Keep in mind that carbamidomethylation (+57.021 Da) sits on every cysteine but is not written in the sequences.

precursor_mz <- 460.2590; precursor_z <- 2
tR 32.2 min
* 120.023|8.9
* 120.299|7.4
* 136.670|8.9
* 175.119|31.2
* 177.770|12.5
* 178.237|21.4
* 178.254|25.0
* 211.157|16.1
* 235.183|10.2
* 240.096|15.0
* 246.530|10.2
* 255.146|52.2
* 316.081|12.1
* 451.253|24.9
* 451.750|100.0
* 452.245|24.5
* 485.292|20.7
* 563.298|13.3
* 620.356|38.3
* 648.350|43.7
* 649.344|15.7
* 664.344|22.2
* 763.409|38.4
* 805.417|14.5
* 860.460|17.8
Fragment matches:
y1 +R	175.119
y5	563.298
y6 +T	664.344
y7 +V	763.409
b5	485.292
b6 +Y	648.350
y2-17	255.146
a6	620.356
parent-18(2+)	451.253
parent-17(2+)	451.750
Sequence: RVTAGYPR, 0.99
Modifications: none
Error: -0.1 ppm
Order not fixed by the main ion series: A4-G5

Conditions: The material is from Caenorhabditis elegans. Experimental condition: material: whole body; genotype: wild type; treatment: Pseudomonas lurida MYb11; time: 12 h post L4 (young adult); medium: peptone-free medium plates. Enzyme used for proteolysis: trypsin. Instrument used: Orbitrap Fusion Lumos. Fragmentation used: HCD.